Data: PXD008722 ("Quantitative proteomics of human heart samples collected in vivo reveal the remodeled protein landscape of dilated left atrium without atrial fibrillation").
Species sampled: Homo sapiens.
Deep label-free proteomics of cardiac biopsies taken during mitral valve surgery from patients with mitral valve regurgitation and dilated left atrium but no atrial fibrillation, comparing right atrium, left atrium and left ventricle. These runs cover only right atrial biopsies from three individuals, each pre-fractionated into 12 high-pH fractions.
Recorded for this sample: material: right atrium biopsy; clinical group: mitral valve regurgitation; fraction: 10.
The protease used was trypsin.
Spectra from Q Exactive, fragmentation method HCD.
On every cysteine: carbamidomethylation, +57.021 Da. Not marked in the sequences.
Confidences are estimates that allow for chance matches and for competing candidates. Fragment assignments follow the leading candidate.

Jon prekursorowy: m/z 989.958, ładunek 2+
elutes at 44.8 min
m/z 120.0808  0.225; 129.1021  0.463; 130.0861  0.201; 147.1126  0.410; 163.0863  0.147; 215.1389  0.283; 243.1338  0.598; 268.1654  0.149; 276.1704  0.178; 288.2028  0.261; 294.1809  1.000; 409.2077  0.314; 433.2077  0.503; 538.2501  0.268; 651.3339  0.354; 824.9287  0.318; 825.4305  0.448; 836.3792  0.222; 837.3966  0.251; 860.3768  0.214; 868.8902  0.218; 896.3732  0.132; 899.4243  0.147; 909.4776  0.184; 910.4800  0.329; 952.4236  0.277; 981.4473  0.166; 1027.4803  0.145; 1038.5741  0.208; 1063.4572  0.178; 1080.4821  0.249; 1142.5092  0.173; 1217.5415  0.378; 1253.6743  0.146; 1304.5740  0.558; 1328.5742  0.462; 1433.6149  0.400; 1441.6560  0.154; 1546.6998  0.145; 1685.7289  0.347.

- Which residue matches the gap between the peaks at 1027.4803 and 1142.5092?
  For a gap of 115.0289, the match is aspartate (D), with residue mass 115.0269.

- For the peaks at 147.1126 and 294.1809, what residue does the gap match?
  The observed gap, 147.0683, agrees with the residue mass of phenylalanine (F), 147.0684.

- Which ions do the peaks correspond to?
  y2 (294.1809), b2 (243.1338), y11 (1304.5740), b3 (433.2077), y1-18 (129.1021), b11 (1328.5742), y1 (147.1126), y12 (1433.6149), y10 (1217.5415), y5 (651.3339), b14 (1685.7289), y3 (409.2077), a2 (215.1389), y8 (952.4236), y4 (538.2501), y7 (837.3966), y9 (1080.4821), imm. F (120.0808), y14(2+) (868.8902), y14-17(2+) (860.3768), y1-17 (130.0861), y9-17 (1063.4572), y2-18 (276.1704), b9 (1142.5092), prec-17(2+) (981.4473), b12 (1441.6560), b7 (899.4243), y13 (1546.6998), b8 (1027.4803)

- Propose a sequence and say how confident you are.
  {"IEW[Trp->Kynurenin]LESHQDADIEDFK": 0.90}

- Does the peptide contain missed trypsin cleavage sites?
  Zero missed sites.

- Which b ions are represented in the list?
  b2, b3, b7, b8, b9, b11, b12 and b14.

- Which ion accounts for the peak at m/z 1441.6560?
  m/z 1441.6560 is b12: the first 12 residues (IEWLESHQDADI), charge 1+.

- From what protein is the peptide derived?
  Endoplasmic reticulum chaperone BiP (HSPA5, P11021), residues 602 to 617.